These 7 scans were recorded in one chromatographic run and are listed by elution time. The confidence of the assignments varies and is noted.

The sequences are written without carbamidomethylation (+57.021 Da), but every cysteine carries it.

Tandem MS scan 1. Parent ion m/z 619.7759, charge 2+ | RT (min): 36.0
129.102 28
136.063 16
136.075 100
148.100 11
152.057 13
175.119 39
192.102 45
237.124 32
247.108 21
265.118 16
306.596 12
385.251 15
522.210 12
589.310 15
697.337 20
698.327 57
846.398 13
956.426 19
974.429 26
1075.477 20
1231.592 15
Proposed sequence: no peptide assigned

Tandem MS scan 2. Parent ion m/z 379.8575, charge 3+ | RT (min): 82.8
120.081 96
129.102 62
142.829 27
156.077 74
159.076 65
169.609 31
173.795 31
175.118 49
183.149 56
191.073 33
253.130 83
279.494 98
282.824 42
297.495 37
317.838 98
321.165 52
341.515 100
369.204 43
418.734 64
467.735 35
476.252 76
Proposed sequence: not identified

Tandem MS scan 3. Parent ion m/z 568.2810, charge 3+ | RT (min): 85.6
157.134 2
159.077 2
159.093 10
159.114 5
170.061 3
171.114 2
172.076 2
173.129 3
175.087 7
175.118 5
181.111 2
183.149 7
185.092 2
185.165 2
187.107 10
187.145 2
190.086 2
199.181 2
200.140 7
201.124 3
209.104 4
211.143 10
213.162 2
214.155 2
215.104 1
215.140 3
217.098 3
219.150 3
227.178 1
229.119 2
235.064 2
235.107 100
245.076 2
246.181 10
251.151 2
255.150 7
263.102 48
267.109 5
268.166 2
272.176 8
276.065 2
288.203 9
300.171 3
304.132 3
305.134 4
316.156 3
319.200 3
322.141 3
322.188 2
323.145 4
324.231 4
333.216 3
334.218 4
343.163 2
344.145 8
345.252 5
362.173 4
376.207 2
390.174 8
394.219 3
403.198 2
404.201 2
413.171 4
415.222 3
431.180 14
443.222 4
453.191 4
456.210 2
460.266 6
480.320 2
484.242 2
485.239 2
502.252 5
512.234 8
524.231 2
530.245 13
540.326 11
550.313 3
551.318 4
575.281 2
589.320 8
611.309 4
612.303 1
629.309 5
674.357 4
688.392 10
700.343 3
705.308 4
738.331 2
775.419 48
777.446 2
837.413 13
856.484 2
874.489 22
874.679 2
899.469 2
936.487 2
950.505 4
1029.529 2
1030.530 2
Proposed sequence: unknown

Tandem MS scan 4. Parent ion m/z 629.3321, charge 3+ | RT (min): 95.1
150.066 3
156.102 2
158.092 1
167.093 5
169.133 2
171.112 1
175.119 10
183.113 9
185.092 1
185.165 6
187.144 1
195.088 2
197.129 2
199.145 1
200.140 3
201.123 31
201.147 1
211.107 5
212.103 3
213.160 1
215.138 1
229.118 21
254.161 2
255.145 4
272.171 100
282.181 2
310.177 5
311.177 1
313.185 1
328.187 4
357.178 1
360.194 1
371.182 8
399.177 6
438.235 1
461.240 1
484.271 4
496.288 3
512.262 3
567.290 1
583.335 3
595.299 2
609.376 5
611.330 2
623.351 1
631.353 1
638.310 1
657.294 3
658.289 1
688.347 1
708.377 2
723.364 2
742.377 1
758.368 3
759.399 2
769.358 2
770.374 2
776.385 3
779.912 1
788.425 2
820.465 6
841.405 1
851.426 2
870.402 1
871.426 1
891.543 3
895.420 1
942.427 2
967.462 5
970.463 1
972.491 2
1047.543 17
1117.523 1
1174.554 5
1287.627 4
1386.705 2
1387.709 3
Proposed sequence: EVVIGFGHPVYTISDPR
Estimated probability: 0.90
Close rivals: none
Mods: none | Molecular formula: C87H132N22O25 | Explained intensity: 66% | Protein: Citrate synthase (prpC, Q1LN07)
Marked peaks: y1 175.119 | y2 272.171 | y7 851.426 | y9 1047.543 | y13 2+ 723.364 | y14 2+ 779.912 | b2 229.118 | b3 328.187 | y1-NH3 158.092 | y2-H2O 254.161 | y2-NH3 255.145 | b2-H2O 211.107 | b3-H2O 310.177 | a2 201.123 | internal GH-CO 167.093 | internal PV-CO 169.133 | internal IG 171.112 | internal VI-CO 185.165 | internal TI-CO 187.144 | internal GH 195.088 | internal PV 197.129 | internal VV 199.145 | internal VI 213.160 | internal TI 215.138 | internal PVY 360.194 | internal GFGH 399.177 | internal PVYT 461.240

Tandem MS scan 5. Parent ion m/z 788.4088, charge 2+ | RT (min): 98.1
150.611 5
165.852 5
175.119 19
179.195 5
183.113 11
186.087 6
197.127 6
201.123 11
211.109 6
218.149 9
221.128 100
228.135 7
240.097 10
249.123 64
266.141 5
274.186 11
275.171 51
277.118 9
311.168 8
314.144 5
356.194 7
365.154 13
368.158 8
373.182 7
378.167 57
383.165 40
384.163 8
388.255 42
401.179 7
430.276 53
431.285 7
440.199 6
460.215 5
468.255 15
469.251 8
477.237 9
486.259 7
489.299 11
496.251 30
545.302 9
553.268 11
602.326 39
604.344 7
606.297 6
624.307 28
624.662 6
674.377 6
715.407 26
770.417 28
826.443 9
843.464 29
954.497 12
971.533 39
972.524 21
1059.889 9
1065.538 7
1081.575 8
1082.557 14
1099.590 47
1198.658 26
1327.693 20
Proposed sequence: none found

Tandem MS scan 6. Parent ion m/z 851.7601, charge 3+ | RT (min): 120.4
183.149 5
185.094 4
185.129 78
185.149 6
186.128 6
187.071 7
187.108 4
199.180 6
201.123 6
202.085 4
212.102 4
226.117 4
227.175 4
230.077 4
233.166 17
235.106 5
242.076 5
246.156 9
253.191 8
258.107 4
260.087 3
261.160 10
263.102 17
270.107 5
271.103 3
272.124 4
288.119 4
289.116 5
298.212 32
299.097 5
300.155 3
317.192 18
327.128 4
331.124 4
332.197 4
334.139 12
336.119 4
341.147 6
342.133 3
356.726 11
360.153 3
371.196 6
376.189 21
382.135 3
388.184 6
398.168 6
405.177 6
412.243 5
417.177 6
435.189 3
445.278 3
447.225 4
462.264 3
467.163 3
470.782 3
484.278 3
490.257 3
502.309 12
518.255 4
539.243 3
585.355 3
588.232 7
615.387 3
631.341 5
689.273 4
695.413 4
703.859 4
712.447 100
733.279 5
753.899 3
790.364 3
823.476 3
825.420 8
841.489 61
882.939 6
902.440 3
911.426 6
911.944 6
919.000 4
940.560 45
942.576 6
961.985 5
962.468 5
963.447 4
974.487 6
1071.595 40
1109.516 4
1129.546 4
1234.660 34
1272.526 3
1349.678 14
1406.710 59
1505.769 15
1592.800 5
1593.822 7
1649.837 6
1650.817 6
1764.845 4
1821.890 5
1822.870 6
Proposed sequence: unidentified

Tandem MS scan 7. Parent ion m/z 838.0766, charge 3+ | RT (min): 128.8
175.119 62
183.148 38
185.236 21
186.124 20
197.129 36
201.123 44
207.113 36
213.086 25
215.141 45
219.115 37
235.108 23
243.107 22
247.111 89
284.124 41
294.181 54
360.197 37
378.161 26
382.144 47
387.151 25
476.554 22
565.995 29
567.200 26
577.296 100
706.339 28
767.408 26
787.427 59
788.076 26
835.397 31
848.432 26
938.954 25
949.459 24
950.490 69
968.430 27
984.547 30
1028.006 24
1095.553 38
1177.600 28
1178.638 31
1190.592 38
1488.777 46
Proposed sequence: none found

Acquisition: Organism(s): Cupriavidus metallidurans CH34. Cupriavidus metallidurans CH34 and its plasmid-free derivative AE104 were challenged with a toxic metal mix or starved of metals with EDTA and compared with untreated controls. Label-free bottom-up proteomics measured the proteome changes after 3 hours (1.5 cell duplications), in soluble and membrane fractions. Sample details: medium: Tris-buffered mineral salt medium with sodium gluconate. The peptides come from proteins digested with trypsin. The measurements used Orbitrap Exploris 480 as the mass spectrometer and HCD for fragmentation.